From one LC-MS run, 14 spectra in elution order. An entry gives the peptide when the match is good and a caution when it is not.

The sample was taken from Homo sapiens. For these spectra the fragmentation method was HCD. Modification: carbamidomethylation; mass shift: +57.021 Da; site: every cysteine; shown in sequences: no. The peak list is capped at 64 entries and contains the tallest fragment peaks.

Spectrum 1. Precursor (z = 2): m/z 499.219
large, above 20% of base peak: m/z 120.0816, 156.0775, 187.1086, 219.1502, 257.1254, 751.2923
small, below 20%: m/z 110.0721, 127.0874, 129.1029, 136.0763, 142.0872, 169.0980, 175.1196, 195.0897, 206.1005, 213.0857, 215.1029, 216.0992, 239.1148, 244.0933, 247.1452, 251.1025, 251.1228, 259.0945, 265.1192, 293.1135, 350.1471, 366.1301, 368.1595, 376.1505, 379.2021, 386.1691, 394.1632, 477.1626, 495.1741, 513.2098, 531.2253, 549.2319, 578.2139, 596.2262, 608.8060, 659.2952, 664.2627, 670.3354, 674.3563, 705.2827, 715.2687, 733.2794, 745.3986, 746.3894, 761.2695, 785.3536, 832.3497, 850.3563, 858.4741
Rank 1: FVSDYETH (prob. 0.99)
Elemental formula: C45H60N10O16; Cleavages seen: 7 of 7; Protein match: Neuropilin-1 (NRP1, O14786); Position in protein: 123-130
Assignments:
* 110.0721 = immonium H
* 120.0816 = immonium F
* 136.0763 = immonium Y
* 156.0775 = y1
* 169.0980 = int VS-18
* 187.1086 = int VS
* 219.1502 = a2
* 239.1148 = y2-18
* 247.1452 = b2
* 257.1254 = y2
* 265.1192 = int YE-28
* 293.1135 = int YE
* 366.1301 = int SDY
* 368.1595 = y3-18
* 376.1505 = y6^2
* 386.1691 = y3
* 394.1632 = int YET
* 495.1741 = int SDYE
* 531.2253 = y4-18
* 549.2319 = y4
* 664.2627 = y5
* 733.2794 = y6-18
* 751.2923 = y6
* 832.3497 = y7-18
* 850.3563 = y7

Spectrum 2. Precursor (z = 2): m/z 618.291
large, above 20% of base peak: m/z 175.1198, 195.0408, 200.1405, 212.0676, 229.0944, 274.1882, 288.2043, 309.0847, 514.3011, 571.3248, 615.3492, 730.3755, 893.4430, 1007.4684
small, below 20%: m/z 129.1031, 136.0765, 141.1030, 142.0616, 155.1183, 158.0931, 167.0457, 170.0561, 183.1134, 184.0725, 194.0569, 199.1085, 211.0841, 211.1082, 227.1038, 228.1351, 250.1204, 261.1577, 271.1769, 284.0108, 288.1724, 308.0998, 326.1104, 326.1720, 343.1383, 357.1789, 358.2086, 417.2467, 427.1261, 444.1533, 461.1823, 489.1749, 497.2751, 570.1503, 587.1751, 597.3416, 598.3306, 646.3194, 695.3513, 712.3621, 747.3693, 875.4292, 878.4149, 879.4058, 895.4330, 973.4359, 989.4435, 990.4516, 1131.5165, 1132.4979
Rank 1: NNNYDTPELR (prob. 0.99)
Elemental formula: C51H78N16O20; Cleavages seen: 8 of 9; Protein match: Neuropilin-1 (NRP1, O14786); Position in protein: 543-552
Assignments:
* 136.0765 = immonium Y
* 158.0931 = y1-17
* 175.1198 = y1
* 199.1085 = int TP
* 211.0841 = b2-18
* 212.0676 = b2-17
* 227.1038 = int PE
* 229.0944 = b2
* 271.1769 = y2-17
* 288.2043 = y2
* 326.1104 = b3-17
* 343.1383 = b3
* 357.1789 = y6-17^2
* 417.2467 = y3
* 489.1749 = b4-17
* 497.2751 = y4-17
* 514.3011 = y4
* 597.3416 = y5-18
* 615.3492 = y5
* 712.3621 = y6-18
* 730.3755 = y6
* 875.4292 = y7-18
* 893.4430 = y7
* 990.4516 = y8-17

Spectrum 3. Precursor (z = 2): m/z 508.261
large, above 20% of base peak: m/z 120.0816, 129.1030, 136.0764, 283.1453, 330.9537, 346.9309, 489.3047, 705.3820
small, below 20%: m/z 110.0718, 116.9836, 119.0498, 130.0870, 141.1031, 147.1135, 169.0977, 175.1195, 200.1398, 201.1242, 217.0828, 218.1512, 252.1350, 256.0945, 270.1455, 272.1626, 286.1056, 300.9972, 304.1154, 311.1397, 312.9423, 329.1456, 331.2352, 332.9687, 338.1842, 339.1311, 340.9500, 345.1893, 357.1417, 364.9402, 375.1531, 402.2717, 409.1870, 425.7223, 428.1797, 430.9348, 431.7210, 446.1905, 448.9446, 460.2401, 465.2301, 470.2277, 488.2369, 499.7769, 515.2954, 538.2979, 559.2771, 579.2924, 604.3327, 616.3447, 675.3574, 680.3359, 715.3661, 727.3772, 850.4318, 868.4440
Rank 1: FYTDSAIAK (prob. 0.99)
Elemental formula: C47H70N10O15; Cleavages seen: 8 of 8; Protein match: Neuropilin-1 (NRP1, O14786); Position in protein: 247-255
Assignments:
* 120.0816 = immonium F
* 129.1030 = y1-18
* 130.0870 = y1-17
* 136.0764 = immonium Y
* 147.1135 = y1
* 200.1398 = y2-18
* 201.1242 = y2-17
* 217.0828 = int TD
* 218.1512 = y2
* 272.1626 = int SAI
* 283.1453 = a2
* 286.1056 = int TDS-18
* 304.1154 = int TDS
* 311.1397 = b2
* 331.2352 = y3
* 375.1531 = int TDSA
* 402.2717 = y4
* 425.7223 = y8-18^2
* 489.3047 = y5
* 604.3327 = y6
* 705.3820 = y7
* 850.4318 = y8-18
* 868.4440 = y8

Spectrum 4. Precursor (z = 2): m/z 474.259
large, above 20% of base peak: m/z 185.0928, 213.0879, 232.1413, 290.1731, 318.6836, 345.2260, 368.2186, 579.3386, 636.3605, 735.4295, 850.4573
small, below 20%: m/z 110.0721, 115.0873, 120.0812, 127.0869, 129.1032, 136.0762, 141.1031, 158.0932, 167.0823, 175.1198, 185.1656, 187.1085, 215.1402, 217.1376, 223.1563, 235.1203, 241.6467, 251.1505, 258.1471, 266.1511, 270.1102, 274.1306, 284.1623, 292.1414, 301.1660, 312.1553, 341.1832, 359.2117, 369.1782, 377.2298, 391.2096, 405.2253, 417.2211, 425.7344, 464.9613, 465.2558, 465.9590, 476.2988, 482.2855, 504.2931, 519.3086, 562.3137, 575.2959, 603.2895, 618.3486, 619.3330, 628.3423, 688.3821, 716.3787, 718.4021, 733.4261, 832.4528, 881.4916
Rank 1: PDVGPHIGR (prob. 0.99)
Elemental formula: C41H66N14O12; Cleavages seen: 8 of 8; Protein match: Neuropilin-1 (NRP1, O14786); Position in protein: 218-226
Assignments:
* 110.0721 = immonium H
* 158.0932 = y1-17
* 175.1198 = y1
* 185.0928 = a2
* 213.0879 = b2
* 223.1563 = int HI-28
* 232.1413 = y2
* 235.1203 = int PH
* 241.6467 = y4^2
* 251.1505 = int HI
* 284.1623 = a3
* 290.1731 = y5^2
* 292.1414 = int GPH
* 312.1553 = b3
* 318.6836 = y6^2
* 341.1832 = a4
* 345.2260 = y3
* 368.2186 = y7^2
* 369.1782 = b4
* 391.2096 = int VGPH
* 405.2253 = int GPHI
* 417.2211 = y8-17^2
* 425.7344 = y8^2
* 465.2558 = precursor-18^2
* 482.2855 = y4
* 562.3137 = y5-17
* 575.2959 = a6
* 579.3386 = y5
* 603.2895 = b6
* 619.3330 = y6-17
* 636.3605 = y6
* 688.3821 = a7
* 716.3787 = b7
* 718.4021 = y7-17
* 735.4295 = y7
* 832.4528 = y8-18
* 850.4573 = y8

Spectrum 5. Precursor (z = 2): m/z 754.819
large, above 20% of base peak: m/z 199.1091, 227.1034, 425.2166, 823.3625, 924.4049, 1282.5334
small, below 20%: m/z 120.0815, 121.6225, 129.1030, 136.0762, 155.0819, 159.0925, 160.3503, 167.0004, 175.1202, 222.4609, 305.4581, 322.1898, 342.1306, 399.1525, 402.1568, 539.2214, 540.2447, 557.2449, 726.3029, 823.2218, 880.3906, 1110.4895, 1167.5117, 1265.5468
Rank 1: PEN(+0.98)GWTPGEDSYR (prob. 0.99)
Elemental formula: C65H89N17O25; Cleavages seen: 9 of 12; Protein match: Neuropilin-1 (NRP1, O14786); Position in protein: 311-323
Assignments:
* 136.0762 = immonium Y
* 155.0819 = int PG
* 159.0925 = immonium W
* 175.1202 = y1
* 199.1091 = a2
* 227.1034 = b2
* 342.1306 = b3
* 399.1525 = b4
* 425.2166 = y3
* 540.2447 = y4
* 726.3029 = y6
* 823.3625 = y7
* 924.4049 = y8
* 1110.4895 = y9
* 1167.5117 = y10
* 1282.5334 = y11

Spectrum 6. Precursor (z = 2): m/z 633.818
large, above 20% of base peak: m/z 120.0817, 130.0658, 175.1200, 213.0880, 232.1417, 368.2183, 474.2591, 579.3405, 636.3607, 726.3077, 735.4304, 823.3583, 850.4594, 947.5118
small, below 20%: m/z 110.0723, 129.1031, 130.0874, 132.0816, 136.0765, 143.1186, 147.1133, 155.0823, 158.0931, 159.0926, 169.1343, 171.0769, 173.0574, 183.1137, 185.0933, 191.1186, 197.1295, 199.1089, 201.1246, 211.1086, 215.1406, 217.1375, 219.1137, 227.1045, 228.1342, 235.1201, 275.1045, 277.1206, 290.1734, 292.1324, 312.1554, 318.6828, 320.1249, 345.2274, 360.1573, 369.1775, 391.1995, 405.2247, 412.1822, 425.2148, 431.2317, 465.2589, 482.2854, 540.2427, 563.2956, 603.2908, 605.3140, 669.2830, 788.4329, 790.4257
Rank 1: DGFPDVGPHIGR (prob. 0.99)
Elemental formula: C56H83N17O17; Cleavages seen: 10 of 11; Protein match: Neuropilin-1 (NRP1, O14786); Position in protein: 215-226
Assignments:
* 110.0723 = immonium H
* 120.0817 = immonium F
* 155.0823 = int GP
* 158.0931 = y1-17
* 173.0574 = b2
* 175.1200 = y1
* 185.0933 = int PD-28
* 213.0880 = int PD
* 232.1417 = y2
* 235.1201 = int PH
* 292.1324 = a3
* 312.1554 = int PDV
* 318.6828 = y6^2
* 320.1249 = b3
* 345.2274 = y3
* 360.1573 = int FPD
* 368.2183 = y7^2
* 369.1775 = int PDVG
* 405.2247 = int GPHI
* 465.2589 = y4-17
* 474.2591 = y9^2
* 482.2854 = y4
* 579.3405 = y5
* 603.2908 = int PDVGPH
* 636.3607 = y6
* 735.4304 = y7
* 850.4594 = y8
* 947.5118 = y9

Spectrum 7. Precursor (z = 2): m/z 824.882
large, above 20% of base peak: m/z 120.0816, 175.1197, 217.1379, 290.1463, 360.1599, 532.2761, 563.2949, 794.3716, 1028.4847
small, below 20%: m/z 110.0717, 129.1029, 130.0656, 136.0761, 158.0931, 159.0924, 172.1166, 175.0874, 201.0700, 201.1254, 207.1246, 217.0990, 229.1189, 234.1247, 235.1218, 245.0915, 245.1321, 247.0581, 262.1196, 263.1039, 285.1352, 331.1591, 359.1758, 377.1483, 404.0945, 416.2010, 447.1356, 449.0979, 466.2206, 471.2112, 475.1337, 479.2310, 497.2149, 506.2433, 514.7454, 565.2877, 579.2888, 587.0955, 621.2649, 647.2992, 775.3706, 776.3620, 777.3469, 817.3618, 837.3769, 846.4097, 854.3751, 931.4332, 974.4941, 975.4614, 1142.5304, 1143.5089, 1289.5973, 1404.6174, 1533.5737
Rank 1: MIN(+0.98)FNPHFDLEDR (prob. 0.80); alternatively anything else (prob. 0.20)
Assignments:
* 110.0717 = immonium H
* 120.0816 = immonium F
* 158.0931 = y1-17
* 175.1197 = y1
* 201.1254 = int IN(+0.98)-28
* 207.1246 = int PH-28
* 217.1379 = a2
* 229.1189 = int IN(+0.98)
* 234.1247 = int FN-28
* 235.1218 = int PH
* 245.1321 = b2
* 262.1196 = int FN
* 263.1039 = int N(+0.98)F
* 285.1352 = int HF
* 290.1463 = y2
* 359.1758 = int FNP
* 360.1599 = b3
* 377.1483 = int N(+0.98)FN
* 466.2206 = y7^2
* 497.2149 = int PHFD
* 514.7454 = y8^2
* 532.2761 = y4
* 621.2649 = b5
* 647.2992 = y5
* 776.3620 = y6-18
* 777.3469 = y6-17
* 794.3716 = y6
* 837.3769 = b7-18
* 931.4332 = y7
* 1028.4847 = y8
* 1142.5304 = y9
* 1289.5973 = y10
* 1404.6174 = y11

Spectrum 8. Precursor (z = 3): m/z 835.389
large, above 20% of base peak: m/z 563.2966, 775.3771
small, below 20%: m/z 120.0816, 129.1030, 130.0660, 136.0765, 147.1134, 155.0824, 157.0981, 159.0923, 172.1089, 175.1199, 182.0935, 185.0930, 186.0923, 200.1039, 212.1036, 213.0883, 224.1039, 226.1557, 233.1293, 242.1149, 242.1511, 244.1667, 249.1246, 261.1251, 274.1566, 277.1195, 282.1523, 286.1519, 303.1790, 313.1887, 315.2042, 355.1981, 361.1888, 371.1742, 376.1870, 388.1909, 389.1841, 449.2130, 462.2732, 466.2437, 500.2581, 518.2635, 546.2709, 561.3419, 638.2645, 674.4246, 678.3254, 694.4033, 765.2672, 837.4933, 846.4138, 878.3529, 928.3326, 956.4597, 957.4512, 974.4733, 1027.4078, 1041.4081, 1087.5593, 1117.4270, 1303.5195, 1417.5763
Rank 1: SYHPSEKCEWLIQAPDPYQR (prob. 0.90)
Elemental formula: C112H162N30O34S; Cleavages seen: 9 of 19; Protein match: Neuropilin-1 (NRP1, O14786); Position in protein: 47-66
Assignments:
* 136.0765 = immonium Y
* 157.0981 = int PS-28
* 159.0923 = immonium W
* 172.1089 = int QA-28
* 175.1199 = y1
* 185.0930 = int PS
* 200.1039 = int QA
* 213.0883 = int PD
* 233.1293 = int PY-28
* 242.1511 = int IQ
* 261.1251 = int PY
* 282.1523 = y4^2
* 286.1519 = y2-17
* 303.1790 = y2
* 313.1887 = int IQA
* 388.1909 = y6^2
* 389.1841 = int PYQ
* 449.2130 = y3-17
* 466.2437 = y3
* 546.2709 = y4-17
* 563.2966 = y4
* 678.3254 = y5
* 775.3771 = y6
* 846.4138 = y7
* 956.4597 = y8-18
* 957.4512 = y8-17
* 974.4733 = y8
* 1087.5593 = y9

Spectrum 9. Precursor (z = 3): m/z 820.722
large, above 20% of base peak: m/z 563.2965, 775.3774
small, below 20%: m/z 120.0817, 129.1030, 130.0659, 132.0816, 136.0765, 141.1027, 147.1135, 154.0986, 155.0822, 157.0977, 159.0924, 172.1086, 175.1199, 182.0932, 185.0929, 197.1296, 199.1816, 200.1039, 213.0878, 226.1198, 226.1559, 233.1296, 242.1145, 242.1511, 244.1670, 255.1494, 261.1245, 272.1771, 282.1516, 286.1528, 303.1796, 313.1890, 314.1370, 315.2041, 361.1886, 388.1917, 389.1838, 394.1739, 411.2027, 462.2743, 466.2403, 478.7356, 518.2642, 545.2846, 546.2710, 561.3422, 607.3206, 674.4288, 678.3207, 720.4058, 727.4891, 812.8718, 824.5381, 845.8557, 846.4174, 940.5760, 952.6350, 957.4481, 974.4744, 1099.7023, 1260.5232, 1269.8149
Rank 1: (+43.01)-YHPSEKCEWLIQAPDPYQR (prob. 0.99)
Elemental formula: C110H158N30O33S; Cleavages seen: 9 of 18; Protein match: Neuropilin-1 (NRP1, O14786); Position in protein: 48-66
Assignments:
* 136.0765 = immonium Y
* 157.0977 = int PS-28
* 159.0924 = immonium W
* 172.1086 = int QA-28
* 175.1199 = y1
* 185.0929 = int PS
* 200.1039 = int QA
* 213.0878 = int PD
* 233.1296 = int PY-28
* 242.1511 = int IQ
* 261.1245 = int PY
* 282.1516 = y4^2
* 286.1528 = y2-17
* 303.1796 = y2
* 313.1890 = int IQA
* 314.1370 = int PSE
* 388.1917 = y6^2
* 389.1838 = int PYQ
* 466.2403 = y3
* 478.7356 = y8-18^2
* 545.2846 = y4-18
* 546.2710 = y4-17
* 563.2965 = y4
* 678.3207 = y5
* 775.3774 = y6
* 846.4174 = y7
* 957.4481 = y8-17
* 974.4744 = y8
* 1260.5232 = b9

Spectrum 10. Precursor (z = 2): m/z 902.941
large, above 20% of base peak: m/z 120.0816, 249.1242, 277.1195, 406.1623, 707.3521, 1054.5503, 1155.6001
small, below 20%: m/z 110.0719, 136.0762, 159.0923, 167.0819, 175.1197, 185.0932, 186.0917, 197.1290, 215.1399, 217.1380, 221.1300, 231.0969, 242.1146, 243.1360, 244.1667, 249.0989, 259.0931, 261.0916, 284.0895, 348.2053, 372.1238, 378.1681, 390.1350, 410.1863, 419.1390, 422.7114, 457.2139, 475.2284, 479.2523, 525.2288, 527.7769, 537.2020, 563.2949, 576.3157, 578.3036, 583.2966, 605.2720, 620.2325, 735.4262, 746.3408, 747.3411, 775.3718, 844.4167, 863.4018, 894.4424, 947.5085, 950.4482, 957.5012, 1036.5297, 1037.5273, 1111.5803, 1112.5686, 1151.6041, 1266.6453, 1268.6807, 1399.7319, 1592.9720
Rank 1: FEEMLTPLHMSQSVR (prob. 0.99)
Elemental formula: C78H125N21O24S2; Cleavages seen: 10 of 14; Protein match: BTB/POZ domain-containing protein KCTD9 (KCTD9, Q7L273); Position in protein: 375-389
Assignments:
* 110.0719 = immonium H
* 120.0816 = immonium F
* 175.1197 = y1
* 197.1290 = int LT-18
* 215.1399 = int LT
* 231.0969 = int EE-28
* 249.1242 = a2
* 259.0931 = int EE
* 261.0916 = int EM
* 277.1195 = b2
* 348.2053 = int PLH
* 372.1238 = int EEM-18
* 378.1681 = a3
* 390.1350 = int EEM
* 406.1623 = b3
* 422.7114 = y7^2
* 479.2523 = y8^2
* 527.7769 = y9^2
* 537.2020 = b4
* 576.3157 = y5
* 578.3036 = y10^2
* 707.3521 = y6
* 844.4167 = y7
* 894.4424 = precursor-17^2
* 957.5012 = y8
* 1036.5297 = y9-18
* 1037.5273 = y9-17
* 1054.5503 = y9
* 1155.6001 = y10
* 1268.6807 = y11
* 1399.7319 = y12

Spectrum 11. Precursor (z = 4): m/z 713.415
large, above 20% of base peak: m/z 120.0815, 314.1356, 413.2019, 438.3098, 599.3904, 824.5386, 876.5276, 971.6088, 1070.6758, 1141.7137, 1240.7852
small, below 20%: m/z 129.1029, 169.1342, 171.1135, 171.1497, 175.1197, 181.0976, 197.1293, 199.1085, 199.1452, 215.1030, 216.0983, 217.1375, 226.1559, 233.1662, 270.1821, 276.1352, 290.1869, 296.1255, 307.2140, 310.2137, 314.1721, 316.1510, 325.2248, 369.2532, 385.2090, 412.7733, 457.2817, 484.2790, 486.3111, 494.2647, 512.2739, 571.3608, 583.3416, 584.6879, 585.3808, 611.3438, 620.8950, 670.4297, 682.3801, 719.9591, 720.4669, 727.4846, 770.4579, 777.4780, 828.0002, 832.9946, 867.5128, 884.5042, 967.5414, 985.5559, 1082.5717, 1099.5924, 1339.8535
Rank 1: KPVLFQGNTNPTDVVVAVFPKPLITR (prob. 0.99)
Elemental formula: C133H216N34O35; Cleavages seen: 20 of 25; Protein match: Neuropilin-1 (NRP1, O14786); Position in protein: 377-402
Assignments:
* 120.0815 = immonium F
* 169.1342 = int PV-28
* 171.1135 = int VA
* 171.1497 = int VV-28
* 175.1197 = y1
* 181.0976 = int PT-18
* 197.1293 = int PV
* 199.1085 = int PT
* 199.1452 = int VV
* 215.1030 = int DV
* 216.0983 = int NT
* 226.1559 = b2
* 270.1821 = int VVA
* 276.1352 = int FQ
* 296.1255 = int PTD-18
* 307.2140 = b3-18
* 310.2137 = int PVL
* 314.1356 = int PTD
* 314.1721 = int DVV
* 316.1510 = int TDV
* 325.2248 = b3
* 369.2532 = int VVVA
* 412.7733 = y7^2
* 413.2019 = int PTDV
* 438.3098 = b4
* 457.2817 = int PVLF
* 484.2790 = b9-18^2
* 486.3111 = y8^2
* 512.2739 = int PTDVV
* 571.3608 = y10^2
* 584.6879 = y16^3
* 585.3808 = b5
* 599.3904 = y5
* 611.3438 = int PTDVVV
* 620.8950 = y11^2
* 670.4297 = y12^2
* 719.9591 = y13^2
* 720.4669 = y13^2+i
* 727.4846 = y6
* 770.4579 = b7
* 777.4780 = y14^2
* 824.5386 = y7
* 828.0002 = y15^2
* 876.5276 = y16^2
* 884.5042 = b8
* 967.5414 = b9-18
* 971.6088 = y8
* 985.5559 = b9
* 1070.6758 = y9
* 1082.5717 = b10-17
* 1099.5924 = b10
* 1141.7137 = y10
* 1240.7852 = y11
* 1339.8535 = y12

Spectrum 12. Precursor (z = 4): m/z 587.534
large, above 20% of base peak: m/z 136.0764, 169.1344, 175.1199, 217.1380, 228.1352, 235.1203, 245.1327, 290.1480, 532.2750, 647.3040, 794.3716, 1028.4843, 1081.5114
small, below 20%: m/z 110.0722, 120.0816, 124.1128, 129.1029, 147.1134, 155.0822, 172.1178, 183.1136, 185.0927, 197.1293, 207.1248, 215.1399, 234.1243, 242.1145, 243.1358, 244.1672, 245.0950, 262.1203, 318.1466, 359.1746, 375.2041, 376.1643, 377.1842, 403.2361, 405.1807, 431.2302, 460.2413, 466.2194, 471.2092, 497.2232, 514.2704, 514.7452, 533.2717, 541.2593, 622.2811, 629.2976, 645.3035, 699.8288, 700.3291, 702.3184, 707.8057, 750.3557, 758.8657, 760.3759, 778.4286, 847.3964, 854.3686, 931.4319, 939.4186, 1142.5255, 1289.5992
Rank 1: (+42.01)-PYQRIMINFNPHFDLEDR (prob. 0.90)
Elemental formula: C106H155N29O30S; Cleavages seen: 11 of 17; Protein match: Neuropilin-1 (NRP1, O14786); Position in protein: 63-80
Assignments:
* 110.0722 = immonium H
* 120.0816 = immonium F
* 136.0764 = immonium Y
* 175.1199 = y1
* 290.1480 = y2
* 359.1746 = int MIN
* 375.2041 = int INF
* 376.1643 = int NFN
* 466.2194 = y7^2
* 514.7452 = y8^2
* 532.2750 = y4
* 629.2976 = y5-18
* 645.3035 = y10^2
* 647.3040 = y5
* 702.3184 = y11^2
* 750.3557 = y12-17^2
* 758.8657 = y12^2
* 794.3716 = y6
* 931.4319 = y7
* 1028.4843 = y8
* 1142.5255 = y9
* 1289.5992 = y10

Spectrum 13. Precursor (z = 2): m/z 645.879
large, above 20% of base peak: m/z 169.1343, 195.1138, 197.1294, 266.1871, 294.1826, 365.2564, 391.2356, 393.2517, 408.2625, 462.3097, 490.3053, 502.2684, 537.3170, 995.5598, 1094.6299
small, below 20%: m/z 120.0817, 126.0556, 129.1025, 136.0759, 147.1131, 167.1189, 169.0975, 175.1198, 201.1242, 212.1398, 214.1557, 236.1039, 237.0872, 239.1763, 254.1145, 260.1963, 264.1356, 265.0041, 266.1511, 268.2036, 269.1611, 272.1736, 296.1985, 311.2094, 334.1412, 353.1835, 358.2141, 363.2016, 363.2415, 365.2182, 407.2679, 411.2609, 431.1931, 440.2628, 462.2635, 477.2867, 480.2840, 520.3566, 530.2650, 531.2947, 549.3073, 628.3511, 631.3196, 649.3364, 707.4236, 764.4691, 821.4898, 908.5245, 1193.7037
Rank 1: PVVSSGPFLFIK (prob. 0.99)
Elemental formula: C64H99N13O15; Cleavages seen: 10 of 11; Protein match: Neuropilin-1 (NRP1, O14786); Position in protein: 111-122
Assignments:
* 120.0817 = immonium F
* 129.1025 = y1-18
* 147.1131 = y1
* 169.1343 = a2
* 197.1294 = b2
* 260.1963 = y2
* 268.2036 = a3
* 296.1985 = b3
* 358.2141 = int PFL
* 365.2182 = b4-18
* 407.2679 = y3
* 520.3566 = y4
* 764.4691 = y6
* 821.4898 = y7
* 908.5245 = y8
* 995.5598 = y9
* 1094.6299 = y10
* 1193.7037 = y11

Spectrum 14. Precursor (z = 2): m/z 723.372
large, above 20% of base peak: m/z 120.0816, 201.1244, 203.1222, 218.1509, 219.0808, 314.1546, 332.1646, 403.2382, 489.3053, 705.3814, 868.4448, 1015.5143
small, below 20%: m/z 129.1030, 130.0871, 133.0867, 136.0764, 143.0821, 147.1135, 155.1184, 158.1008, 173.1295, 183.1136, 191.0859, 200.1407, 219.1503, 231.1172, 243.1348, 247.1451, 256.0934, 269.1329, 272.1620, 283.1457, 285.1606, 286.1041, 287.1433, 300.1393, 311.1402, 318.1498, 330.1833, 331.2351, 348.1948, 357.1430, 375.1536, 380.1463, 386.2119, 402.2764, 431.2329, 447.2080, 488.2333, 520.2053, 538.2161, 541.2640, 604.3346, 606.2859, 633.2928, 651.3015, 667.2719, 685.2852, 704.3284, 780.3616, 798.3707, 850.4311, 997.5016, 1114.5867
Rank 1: LSMVFYTDSAIAK (prob. 0.99)
Elemental formula: C66H104N14O20S; Cleavages seen: 11 of 12; Protein match: Neuropilin-1 (NRP1, O14786); Position in protein: 243-255
Assignments:
* 120.0816 = immonium F
* 129.1030 = y1-18
* 130.0871 = y1-17
* 136.0764 = immonium Y
* 147.1135 = y1
* 173.1295 = a2
* 183.1136 = b2-18
* 191.0859 = int SM-28
* 200.1407 = y2-18
* 201.1244 = b2
* 203.1222 = int MV-28
* 218.1509 = y2
* 219.0808 = int SM
* 219.1503 = int VF-28
* 231.1172 = int MV
* 247.1451 = int VF
* 272.1620 = int SAI
* 283.1457 = int FY-28
* 300.1393 = int SMV-18
* 311.1402 = int FY
* 314.1546 = b3-18
* 318.1498 = int SMV
* 331.2351 = y3
* 332.1646 = b3
* 375.1536 = int TDSA
* 380.1463 = int YTD
* 402.2764 = y4
* 403.2382 = a4
* 431.2329 = b4
* 489.3053 = y5
* 604.3346 = y6
* 705.3814 = y7
* 850.4311 = y8-18
* 868.4448 = y8
* 997.5016 = y9-18
* 1015.5143 = y9
* 1114.5867 = y10